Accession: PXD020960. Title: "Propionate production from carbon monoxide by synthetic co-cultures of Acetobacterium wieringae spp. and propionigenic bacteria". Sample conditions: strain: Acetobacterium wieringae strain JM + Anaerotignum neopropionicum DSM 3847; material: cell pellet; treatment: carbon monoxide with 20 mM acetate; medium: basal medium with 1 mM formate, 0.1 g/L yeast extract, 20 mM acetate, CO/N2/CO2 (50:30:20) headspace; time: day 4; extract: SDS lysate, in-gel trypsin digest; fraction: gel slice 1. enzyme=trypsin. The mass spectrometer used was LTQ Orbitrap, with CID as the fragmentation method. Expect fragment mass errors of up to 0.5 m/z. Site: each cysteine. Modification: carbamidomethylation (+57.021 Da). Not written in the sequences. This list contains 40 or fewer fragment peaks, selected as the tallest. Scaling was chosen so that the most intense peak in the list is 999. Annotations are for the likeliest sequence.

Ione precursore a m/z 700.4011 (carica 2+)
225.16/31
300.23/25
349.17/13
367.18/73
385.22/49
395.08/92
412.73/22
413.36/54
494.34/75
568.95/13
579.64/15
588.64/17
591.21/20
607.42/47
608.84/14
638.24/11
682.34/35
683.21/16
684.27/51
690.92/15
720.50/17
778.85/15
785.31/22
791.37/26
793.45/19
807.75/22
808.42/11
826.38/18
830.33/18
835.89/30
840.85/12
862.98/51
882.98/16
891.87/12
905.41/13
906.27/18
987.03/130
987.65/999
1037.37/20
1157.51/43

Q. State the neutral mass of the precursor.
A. That works out to 1398.788 Da: (m/z − 1.00728) × 2.

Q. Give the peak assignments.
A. 607.42: y5 | 791.37: y7 | 987.65: y9 | 494.34: y9²⁺ | 1157.51: y11 | 300.23: b3 | 413.36: b4 | 225.16: b2-H2O | 395.08: b4-H2O | 385.22: a4

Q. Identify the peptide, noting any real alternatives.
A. ELGIPVAIMLDTK, probability 99%

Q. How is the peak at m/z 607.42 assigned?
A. The ion y5 gives the peak at m/z 607.42; it corresponds to the last 5 residues (MLDTK), charge 1+.

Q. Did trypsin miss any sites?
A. None.